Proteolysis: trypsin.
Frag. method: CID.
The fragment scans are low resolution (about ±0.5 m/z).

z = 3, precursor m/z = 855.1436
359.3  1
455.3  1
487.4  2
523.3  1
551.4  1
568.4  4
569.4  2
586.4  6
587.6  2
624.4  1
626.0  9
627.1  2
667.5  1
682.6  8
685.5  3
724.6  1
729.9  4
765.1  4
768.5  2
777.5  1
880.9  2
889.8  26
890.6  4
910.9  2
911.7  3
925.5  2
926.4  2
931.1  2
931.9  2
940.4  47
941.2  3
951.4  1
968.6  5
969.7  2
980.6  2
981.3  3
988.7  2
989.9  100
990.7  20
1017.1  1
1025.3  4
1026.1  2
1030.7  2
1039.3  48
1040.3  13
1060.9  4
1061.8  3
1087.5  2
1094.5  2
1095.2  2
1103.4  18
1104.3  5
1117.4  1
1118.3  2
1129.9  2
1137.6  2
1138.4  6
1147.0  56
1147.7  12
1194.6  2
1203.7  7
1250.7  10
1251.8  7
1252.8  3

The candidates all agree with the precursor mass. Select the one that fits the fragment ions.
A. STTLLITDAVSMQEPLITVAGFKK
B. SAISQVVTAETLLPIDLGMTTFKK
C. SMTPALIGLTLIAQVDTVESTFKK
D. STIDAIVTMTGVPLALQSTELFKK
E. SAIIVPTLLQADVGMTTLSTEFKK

The answer is B. For the b and y ions, the match counts are 1 for A, 18 for B, 2 for C, 2 for D and 5 for E.

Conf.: 0.99
What each peak is: 568.4 is b6-H2O; 586.4 is b6; 587.6 is b6 isotope; 626.0 is y11²⁺; 682.6 is y12²⁺; 685.5 is b7; 768.5 is b8-H2O; 889.8 is y16²⁺; 925.5 is y8; 940.4 is y17²⁺; 968.6 is b10-H2O; 969.7 is b10-H2O isotope; 980.6 is y18-H2O²⁺; 989.9 is y18²⁺; 1039.3 is y19²⁺; 1103.4 is y20²⁺; 1147.0 is y21²⁺; 1250.7 is y11; 1251.8 is y11 isotope